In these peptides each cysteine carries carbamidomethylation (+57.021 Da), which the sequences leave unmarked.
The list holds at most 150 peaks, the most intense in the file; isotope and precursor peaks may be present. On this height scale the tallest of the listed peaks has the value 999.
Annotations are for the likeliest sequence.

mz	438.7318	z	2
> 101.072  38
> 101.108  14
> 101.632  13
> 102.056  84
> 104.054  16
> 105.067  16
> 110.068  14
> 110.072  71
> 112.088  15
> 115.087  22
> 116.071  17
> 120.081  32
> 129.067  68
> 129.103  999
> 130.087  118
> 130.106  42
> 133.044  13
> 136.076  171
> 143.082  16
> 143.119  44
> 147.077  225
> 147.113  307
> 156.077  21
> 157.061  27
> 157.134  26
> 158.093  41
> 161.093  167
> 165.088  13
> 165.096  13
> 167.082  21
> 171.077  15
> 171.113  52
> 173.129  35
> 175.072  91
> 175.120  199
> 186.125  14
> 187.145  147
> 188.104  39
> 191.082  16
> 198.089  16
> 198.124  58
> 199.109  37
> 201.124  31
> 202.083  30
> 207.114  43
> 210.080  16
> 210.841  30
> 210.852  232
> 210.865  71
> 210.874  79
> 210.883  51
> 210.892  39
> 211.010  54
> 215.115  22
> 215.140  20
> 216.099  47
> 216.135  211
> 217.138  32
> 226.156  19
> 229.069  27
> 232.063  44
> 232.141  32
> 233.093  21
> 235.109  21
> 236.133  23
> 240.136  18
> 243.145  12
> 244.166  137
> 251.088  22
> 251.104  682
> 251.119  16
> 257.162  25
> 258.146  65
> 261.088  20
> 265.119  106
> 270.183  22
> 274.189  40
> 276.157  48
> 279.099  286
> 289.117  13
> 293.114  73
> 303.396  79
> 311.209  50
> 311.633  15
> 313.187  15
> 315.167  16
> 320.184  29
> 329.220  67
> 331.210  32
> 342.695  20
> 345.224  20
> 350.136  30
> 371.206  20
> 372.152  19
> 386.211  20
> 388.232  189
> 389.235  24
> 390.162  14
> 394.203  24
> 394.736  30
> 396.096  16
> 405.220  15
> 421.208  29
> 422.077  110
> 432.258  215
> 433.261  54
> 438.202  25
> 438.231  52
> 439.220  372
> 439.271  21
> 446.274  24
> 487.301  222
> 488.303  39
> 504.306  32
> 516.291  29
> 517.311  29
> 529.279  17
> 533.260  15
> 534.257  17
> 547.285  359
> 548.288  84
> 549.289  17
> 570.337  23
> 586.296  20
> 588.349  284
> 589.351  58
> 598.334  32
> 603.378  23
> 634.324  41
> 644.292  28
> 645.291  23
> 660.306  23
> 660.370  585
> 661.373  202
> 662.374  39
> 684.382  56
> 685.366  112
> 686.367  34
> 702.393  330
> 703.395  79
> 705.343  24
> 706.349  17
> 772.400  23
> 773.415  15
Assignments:
112.088	Imm-R-17
147.077	a(2)
157.061	b(2)-18
158.093	y(1)-17
175.072	b(2)
175.120	y(1)
257.162	y(2)-17
274.189	y(2)
289.117	b(3)
313.187	int VNV
315.167	int NTV
342.695	y(6)-18(2+)
371.206	y(3)-17
372.152	b(4)-18
386.211	y(7)-18(2+)
388.232	y(3)
389.235	y(3) iso1
390.162	b(4)
487.301	y(4)
488.303	y(4) iso1
570.337	y(5)-18
588.349	y(5)
589.351	y(5) iso1
684.382	y(6)-18
685.366	y(6)-17
686.367	y(6)-17 iso1
702.393	y(6)
703.395	y(6) iso1
772.400	y(7)-17
Top candidate: SSNTVNVR
Certainty: 99%
Elemental formula: C34H61N13O14
Calculated mass: 875.4461 Da
Precursor error: +3.4 ppm
Matched intensity: 21%
Bond coverage: 6 of 7
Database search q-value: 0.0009
Protein match: threonine--tRNA ligase (ThrRS, Q8MRL7)
Position in protein: 707-714
Protein's organism: Drosophila melanogaster
Observed mass: 875.449 Da
Apparently also in the isolation window: SKIDTVGR [z=2] - b(2) 216.135, y(2) 232.141, b(3) 329.220, y(3) 331.210, y(4) 432.258, y(5) 547.285, y(6) 660.370

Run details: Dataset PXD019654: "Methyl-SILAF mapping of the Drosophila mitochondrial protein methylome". Sample source (organism): Drosophila melanogaster. Protease: trypsin. Fragmentation used: HCD.